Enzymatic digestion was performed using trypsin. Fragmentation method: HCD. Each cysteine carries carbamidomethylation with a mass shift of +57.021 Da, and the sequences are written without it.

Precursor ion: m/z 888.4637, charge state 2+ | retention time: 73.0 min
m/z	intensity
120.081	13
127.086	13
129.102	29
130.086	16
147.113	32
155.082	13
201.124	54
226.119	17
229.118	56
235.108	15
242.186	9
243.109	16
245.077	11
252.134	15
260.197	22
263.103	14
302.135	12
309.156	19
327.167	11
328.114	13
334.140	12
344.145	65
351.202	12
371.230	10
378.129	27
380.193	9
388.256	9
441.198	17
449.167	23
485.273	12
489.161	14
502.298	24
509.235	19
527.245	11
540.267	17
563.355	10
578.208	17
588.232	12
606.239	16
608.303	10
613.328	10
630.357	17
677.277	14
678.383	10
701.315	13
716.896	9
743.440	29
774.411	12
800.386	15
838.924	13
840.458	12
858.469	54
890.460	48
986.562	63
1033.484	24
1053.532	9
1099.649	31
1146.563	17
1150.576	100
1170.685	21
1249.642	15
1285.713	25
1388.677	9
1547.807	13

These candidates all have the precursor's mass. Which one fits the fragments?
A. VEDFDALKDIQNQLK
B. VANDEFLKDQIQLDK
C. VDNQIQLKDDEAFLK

A: VEDFDALKDIQNQLK. Count of matched b and y ions: 22 for A, 2 for B and 3 for C.

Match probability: 99%
Annotated peaks:
  147.113 y(1)
  260.197 y(2)
  388.256 y(3)
  502.298 y(4)
  630.357 y(5)
  743.440 y(6)
  858.469 y(7)
  986.562 y(8)
  1099.649 y(9)
  1170.685 y(10)
  1285.713 y(11)
  716.896 y(12)++
  1547.807 y(13)
  774.411 y(13)++
  838.924 y(14)++
  229.118 b(2)
  344.145 b(3)
  606.239 b(5)
  677.277 b(6)
  1033.484 b(9)
  1146.563 b(10)
  1388.677 b(12)
  129.102 y(1)-H2O
  130.086 y(1)-NH3
  242.186 y(2)-H2O
  371.230 y(3)-NH3
  485.273 y(4)-NH3
  613.328 y(5)-NH3
  840.458 y(7)-H2O
  588.232 b(5)-H2O
  201.124 a(2)
  235.108 internal DF-CO
  243.109 internal QN
  245.077 internal ED
  263.103 internal DF
  334.140 internal FDA
  378.129 internal DFD
  449.167 internal DFDA
  120.081 immonium F